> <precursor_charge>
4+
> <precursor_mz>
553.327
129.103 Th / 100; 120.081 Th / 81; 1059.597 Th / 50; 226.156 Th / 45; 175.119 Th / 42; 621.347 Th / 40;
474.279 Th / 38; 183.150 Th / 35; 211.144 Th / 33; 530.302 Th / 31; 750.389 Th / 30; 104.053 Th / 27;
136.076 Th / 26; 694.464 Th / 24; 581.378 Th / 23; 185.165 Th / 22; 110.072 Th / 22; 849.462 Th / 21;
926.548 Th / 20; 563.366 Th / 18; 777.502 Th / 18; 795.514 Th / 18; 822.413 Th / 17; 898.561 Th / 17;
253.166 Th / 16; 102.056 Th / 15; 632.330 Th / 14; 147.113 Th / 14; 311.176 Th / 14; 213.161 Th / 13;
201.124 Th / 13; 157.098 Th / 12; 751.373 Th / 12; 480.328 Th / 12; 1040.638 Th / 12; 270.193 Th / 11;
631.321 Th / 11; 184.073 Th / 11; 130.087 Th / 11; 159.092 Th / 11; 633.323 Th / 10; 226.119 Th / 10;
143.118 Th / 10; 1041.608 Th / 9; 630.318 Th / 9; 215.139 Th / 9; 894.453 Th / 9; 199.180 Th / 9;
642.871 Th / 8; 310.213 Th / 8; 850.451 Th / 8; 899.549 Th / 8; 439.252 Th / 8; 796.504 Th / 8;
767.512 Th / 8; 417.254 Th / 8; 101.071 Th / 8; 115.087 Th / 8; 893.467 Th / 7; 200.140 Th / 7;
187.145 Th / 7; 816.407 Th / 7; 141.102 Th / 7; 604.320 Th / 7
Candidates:
- LRPLTLTMPKPLVEFGNKR (very high)
Mods: none
Cleavages seen: 13 of 18
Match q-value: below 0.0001
Protein: Mannose-1-phosphate guanyltransferase (mpg-1, Q7RVR8)
Residues: 14-32
Interpreted peaks:
  120.081 F immonium
  1059.597 y9
  226.156 int PK
  175.119 y1
  621.347 y5
  474.279 y4
  183.150 int PL-CO
  211.144 int PL
  530.302 y9^2+
  750.389 y6
  104.053 M immonium
  694.464 b6
  581.378 b5
  185.165 int LV-CO
  849.462 y7
  926.548 b8
  563.366 b5-H2O
  777.502 b7-H2O
  795.514 b7
  898.561 a8
  253.166 b2-NH3
  102.056 E immonium
  311.176 y5^2+
  213.161 int LV
  480.328 b4
  270.193 b2
  215.139 int LT
  642.871 y11^2+
  310.213 int PLV
  439.252 int PLVE
  767.512 a7
  417.254 y3
  187.145 int LT-CO
  604.320 y5-NH3

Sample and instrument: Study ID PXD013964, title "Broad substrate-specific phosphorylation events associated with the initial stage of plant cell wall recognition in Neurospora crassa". Taxonomy: Neurospora crassa. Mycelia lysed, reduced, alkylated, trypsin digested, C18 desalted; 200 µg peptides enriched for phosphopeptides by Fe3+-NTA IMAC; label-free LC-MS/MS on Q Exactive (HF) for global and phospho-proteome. Sample details: strain: FGSC 2489; genotype: wild type; medium: Vogel's salts, pre-grown on 2% sucrose; treatment: D-galacturonic acid + L-rhamnose; dose: 1 mM each; time: 2 minute. The peptides come from proteins digested with trypsin.